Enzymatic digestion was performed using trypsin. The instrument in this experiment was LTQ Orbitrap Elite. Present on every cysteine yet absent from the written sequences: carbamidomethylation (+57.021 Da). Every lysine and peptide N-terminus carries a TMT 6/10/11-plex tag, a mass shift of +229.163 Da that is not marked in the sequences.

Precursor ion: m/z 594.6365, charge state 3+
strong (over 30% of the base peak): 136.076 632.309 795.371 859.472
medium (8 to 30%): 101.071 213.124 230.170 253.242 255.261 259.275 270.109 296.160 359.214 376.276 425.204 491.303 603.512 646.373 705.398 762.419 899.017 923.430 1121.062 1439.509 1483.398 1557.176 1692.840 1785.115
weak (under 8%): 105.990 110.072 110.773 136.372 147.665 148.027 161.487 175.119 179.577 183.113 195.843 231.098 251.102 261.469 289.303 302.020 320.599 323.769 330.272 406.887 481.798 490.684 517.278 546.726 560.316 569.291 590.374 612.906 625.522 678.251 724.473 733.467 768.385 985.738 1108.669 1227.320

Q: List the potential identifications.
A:
* EASDYQPGDVDK [high]

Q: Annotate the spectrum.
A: 376.276 y1, 491.303 y2, 590.374 y3, 705.398 y4, 762.419 y5, 859.472 y6, 359.214 b1, 517.278 b3, 632.309 b4, 795.371 b5, 923.430 b6, 270.109 PGD internal, 101.071 imm Q, 136.076 imm Y, 230.170 cleaved tag

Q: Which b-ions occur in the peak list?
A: b1, b3, b4, b5 and b6.

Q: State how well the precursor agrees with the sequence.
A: The calculated m/z equals 594.6368; accordingly, the error equals -0.5 ppm.

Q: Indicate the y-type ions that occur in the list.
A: y1, y2, y3, y4, y5 and y6.

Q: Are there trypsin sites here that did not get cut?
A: No, none.